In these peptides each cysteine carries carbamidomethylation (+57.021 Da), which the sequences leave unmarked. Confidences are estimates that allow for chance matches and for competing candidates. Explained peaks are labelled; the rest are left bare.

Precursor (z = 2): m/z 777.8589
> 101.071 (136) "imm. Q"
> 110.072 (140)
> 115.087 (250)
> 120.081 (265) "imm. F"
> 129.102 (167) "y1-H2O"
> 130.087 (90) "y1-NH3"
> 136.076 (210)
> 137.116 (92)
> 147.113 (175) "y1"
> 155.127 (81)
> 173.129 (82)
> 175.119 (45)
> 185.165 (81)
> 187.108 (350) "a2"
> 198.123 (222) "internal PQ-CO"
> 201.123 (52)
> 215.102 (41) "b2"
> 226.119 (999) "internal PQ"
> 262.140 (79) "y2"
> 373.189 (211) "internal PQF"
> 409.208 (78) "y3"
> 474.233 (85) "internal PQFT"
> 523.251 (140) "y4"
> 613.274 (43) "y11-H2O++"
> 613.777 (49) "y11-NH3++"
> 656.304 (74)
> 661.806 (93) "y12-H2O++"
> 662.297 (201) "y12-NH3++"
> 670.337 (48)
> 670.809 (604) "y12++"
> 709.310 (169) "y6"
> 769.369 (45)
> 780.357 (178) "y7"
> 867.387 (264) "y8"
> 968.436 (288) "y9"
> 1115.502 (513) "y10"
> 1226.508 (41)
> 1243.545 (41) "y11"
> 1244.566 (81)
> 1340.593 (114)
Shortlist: {"DVPQFTSAGENFDK": 0.99}
Modified residues: none
Monoisotopic mass: 1553.6998 Da
Precursor mass error: +2.2 ppm
Bond coverage: 11 of 13
Protein: Cytosol aminopeptidase (LAP3, P28838)
Position in protein: 48-61
Measured neutral mass: 1553.703 Da
Order not fixed by the main ion series: D1-V2, G9-E10

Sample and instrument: The sample was sourced from Homo sapiens. Experimental condition: material: formalin-fixed paraffin-embedded tumor tissue; clinical group: diffuse large B-cell lymphoma; mixed: patient tumor and super-SILAC cell line standard; extract: tryptic peptides, strong anion exchange fractionation. Fragmented using HCD.